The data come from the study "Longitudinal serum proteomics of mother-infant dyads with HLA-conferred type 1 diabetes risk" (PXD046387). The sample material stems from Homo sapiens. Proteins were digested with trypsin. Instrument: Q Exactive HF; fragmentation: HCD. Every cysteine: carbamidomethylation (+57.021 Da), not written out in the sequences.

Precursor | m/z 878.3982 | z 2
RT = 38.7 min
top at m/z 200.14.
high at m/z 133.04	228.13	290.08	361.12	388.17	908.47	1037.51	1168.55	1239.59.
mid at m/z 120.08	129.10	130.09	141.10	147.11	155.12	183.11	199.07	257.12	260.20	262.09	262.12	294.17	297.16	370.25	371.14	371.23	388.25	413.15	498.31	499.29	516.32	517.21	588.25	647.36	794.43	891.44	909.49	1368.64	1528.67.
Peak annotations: 147.11: y1 +K, 260.20: y2 +L, 388.25: y3 +Q, 516.32: y4 +Q, 647.36: y5 +M, 794.43: y6 +F, 908.47: y7 +N, 1037.51: y8 +E, 1168.55: y9 +M, 1239.59: y10 +A, 1368.64: y11 +E, 1528.67: y12 +C, 228.13: b2 +NL, 388.17: b3 +C, 517.21: b4 +E, 588.25: b5 +A, 129.10: y1-H2O, 130.09: y1-NH3, 370.25: y3-H2O, 371.23: y3-NH3, 498.31: y4-H2O, 499.29: y4-NH3, 891.44: y7-NH3, 371.14: b3-NH3, 200.14: a2, 257.12: internal QQ, 262.09: internal CE-CO, 262.12: internal NF, 290.08: internal CE, 361.12: internal CEA, 120.08: immonium F, 133.04: immonium C(cam)
Candidate: NLCEAMENFMQQLK
Confidence: very high, 99%
Other possibilities: none
PTMs: only the fixed ones
Chemical formula: C73H118N20O24S3
Share of listed intensity explained: 89%
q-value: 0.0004
From protein: C4b-binding protein beta chain (C4BPB, P20851)
Position in protein: 214-227
Organism: Homo sapiens
Precursor neutral mass: 1754.782 Da
Order not fixed by the main ion series: N1-L2